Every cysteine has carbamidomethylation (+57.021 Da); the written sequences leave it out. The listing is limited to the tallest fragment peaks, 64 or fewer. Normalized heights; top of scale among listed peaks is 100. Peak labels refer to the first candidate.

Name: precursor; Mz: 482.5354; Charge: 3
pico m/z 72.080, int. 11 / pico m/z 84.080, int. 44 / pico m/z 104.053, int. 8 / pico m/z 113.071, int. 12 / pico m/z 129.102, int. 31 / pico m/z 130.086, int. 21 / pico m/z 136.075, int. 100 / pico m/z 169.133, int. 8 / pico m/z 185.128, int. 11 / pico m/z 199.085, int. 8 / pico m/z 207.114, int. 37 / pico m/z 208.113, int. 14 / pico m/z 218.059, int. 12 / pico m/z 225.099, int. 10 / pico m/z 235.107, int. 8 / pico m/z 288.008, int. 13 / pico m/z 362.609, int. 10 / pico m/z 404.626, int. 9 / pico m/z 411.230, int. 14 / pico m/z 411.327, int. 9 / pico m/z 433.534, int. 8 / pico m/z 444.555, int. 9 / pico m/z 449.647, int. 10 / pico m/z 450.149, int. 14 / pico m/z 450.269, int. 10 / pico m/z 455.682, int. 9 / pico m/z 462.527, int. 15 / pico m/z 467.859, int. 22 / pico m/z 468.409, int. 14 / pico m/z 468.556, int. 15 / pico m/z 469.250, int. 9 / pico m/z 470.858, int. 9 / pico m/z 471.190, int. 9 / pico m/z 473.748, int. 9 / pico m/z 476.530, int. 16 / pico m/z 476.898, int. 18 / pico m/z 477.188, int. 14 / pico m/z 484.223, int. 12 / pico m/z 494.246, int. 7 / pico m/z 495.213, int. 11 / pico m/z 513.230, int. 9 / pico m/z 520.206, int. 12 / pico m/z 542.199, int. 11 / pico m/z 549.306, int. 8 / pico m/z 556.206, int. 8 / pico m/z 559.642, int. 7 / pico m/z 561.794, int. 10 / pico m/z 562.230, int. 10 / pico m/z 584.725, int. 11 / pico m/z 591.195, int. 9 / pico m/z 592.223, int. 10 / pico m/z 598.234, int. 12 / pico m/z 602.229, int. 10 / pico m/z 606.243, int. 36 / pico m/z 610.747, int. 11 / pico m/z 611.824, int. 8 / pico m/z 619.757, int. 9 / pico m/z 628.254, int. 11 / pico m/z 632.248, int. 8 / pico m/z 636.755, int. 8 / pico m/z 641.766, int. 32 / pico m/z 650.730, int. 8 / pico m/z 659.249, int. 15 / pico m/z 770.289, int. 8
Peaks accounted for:
- imm(K-17), 84.080
- imm(M), 104.053
- y1-18, 129.102
- y1-17, 130.086
- imm(Y), 136.075
- a2, 207.114
- b2, 235.107
- prec-18^3+, 476.530
- y5, 549.306
- b9^2+, 556.206
- b10^2+, 584.725
- y10^2+, 606.243
- y11^2+, 641.766
Top candidate: YACTPHETLGMK, carrying a calcium ion in place of two protons (+37.947 Da) at an undetermined site - about even, 40% or something unlisted - about even, 60%
Observed mass: 1444.584 Da

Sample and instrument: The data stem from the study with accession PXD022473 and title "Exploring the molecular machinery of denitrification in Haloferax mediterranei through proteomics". Sample from Haloferax mediterranei ATCC 33500. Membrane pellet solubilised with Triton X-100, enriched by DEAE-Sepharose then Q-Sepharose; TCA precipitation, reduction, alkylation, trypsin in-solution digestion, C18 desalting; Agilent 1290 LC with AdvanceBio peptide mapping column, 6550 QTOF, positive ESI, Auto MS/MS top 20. Conditions of this sample: strain: R-4 (ATCC 33500); material: membrane fraction (detergent micelles); genotype: wild type; treatment: anaerobic with 50 mM nitrate (denitrifying); time: 6 days anaerobic incubation; medium: 20% salt water with 0.5% yeast extract; extract: Triton X-100 solubilised membrane proteins; method: reversed-phase peptide LC, positive ESI QTOF, Auto MS/MS. Peptides were produced with trypsin as the protease. The experiment used CID for fragmentation.